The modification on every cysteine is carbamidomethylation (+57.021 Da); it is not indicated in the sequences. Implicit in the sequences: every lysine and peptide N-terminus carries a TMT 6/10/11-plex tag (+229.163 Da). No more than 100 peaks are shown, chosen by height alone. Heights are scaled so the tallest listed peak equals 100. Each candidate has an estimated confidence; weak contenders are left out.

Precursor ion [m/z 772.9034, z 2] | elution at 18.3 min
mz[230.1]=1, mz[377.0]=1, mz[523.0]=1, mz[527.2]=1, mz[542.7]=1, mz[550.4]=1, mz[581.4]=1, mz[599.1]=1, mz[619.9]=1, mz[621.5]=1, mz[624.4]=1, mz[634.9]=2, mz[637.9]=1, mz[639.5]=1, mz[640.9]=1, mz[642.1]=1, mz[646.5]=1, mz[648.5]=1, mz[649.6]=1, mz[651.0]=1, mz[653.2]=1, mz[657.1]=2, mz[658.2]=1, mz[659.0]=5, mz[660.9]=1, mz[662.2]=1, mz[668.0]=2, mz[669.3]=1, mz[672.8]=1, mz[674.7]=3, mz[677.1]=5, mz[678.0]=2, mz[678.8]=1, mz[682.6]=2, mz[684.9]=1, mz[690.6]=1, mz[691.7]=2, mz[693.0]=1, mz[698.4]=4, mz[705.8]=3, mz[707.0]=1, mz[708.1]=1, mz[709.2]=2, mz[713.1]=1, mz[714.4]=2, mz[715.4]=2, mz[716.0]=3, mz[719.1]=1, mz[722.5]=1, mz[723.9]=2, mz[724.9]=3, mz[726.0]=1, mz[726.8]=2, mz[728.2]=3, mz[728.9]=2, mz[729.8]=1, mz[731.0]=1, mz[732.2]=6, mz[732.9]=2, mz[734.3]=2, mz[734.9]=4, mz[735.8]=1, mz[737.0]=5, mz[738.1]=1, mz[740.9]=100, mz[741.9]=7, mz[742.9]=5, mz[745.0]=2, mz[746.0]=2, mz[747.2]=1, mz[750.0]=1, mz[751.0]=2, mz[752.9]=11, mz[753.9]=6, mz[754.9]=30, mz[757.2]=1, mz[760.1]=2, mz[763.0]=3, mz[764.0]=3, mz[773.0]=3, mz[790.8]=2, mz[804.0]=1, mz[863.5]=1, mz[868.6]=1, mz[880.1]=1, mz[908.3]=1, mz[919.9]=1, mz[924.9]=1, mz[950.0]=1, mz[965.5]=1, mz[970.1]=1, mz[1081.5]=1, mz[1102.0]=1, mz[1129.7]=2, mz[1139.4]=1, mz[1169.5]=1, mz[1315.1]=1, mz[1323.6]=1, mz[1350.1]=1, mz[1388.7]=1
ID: M[+15.9949]SVNSGSSSSK, probability 90%
Calculated mass: 1543.7918 Da
Mass error: +0.3 ppm
Share of listed intensity explained: 3%
Backbone bonds with an ion: 1 of 10
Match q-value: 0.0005
From protein: Cohesin subunit SA-1 (STAG1, Q8WVM7)
Organism: Homo sapiens
Order not fixed by the main ion series: M1-N4, S5-K11
Explained peaks: [(677.1, "b4"), (764.0, "precursor-H2O^2+"), (678.0, "b4 iso1")]

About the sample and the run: Material from Homo sapiens was analysed. Sample details: fraction: 18. Digested with trypsin. The fragmentation method was CID, and the measurements were made on Orbitrap Fusion Lumos. Fragment m/z values are accurate only to about 0.5.